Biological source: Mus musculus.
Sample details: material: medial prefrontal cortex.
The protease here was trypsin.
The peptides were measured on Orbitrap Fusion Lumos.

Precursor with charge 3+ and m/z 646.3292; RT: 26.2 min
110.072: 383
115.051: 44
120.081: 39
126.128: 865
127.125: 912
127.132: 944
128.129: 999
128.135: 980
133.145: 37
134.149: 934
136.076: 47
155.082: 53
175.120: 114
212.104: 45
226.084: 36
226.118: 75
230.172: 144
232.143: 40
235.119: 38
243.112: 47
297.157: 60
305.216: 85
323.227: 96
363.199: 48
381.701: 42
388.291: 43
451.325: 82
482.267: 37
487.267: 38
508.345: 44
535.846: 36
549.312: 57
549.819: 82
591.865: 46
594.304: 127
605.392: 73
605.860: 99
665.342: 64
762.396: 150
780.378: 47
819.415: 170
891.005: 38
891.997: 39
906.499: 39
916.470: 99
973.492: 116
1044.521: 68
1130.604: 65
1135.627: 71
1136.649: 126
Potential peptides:
* NQPSPQAGLAGPGPAGYGAAR (prob. 90%)
Mods: none
Formula: C83H129N27O27
Monoisotopic mass: 1935.9551 Da
Explained intensity: 12%
Cleavages seen: 9 of 20
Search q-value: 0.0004
Order not fixed by the main ion series: N1-Q2, P3-L9, G16-A20
Assignments:
110.072: 383 <?>
115.051: 44 <?>
120.081: 39 <?>
126.128: 865 <?>
127.125: 912 <?>
127.132: 944 <?>
128.129: 999 <?>
128.135: 980 <?>
133.145: 37 <?>
134.149: 934 <?>
136.076: 47 <Imm-Y>
155.082: 53 <?>
175.120: 114 <y1>
212.104: 45 <?>
226.084: 36 <b2-NH3>
226.118: 75 <?>
230.172: 144 <?>
232.143: 40 <?>
235.119: 38 <?>
243.112: 47 <b2>
297.157: 60 <?>
305.216: 85 <?>
323.227: 96 <?>
363.199: 48 <?>
381.701: 42 <y8 2+>
388.291: 43 <?>
451.325: 82 <?>
482.267: 37 <?>
487.267: 38 <?>
508.345: 44 <?>
535.846: 36 <?>
549.312: 57 <?>
549.819: 82 <?>
591.865: 46 <?>
594.304: 127 <y6>
605.392: 73 <?>
605.860: 99 <?>
665.342: 64 <y7>
762.396: 150 <y8>
780.378: 47 <?>
819.415: 170 <y9>
891.005: 38 <?>
891.997: 39 <?>
906.499: 39 <?>
916.470: 99 <y10>
973.492: 116 <y11>
1044.521: 68 <y12>
1130.604: 65 <?>
1135.627: 71 <?>
1136.649: 126 <?>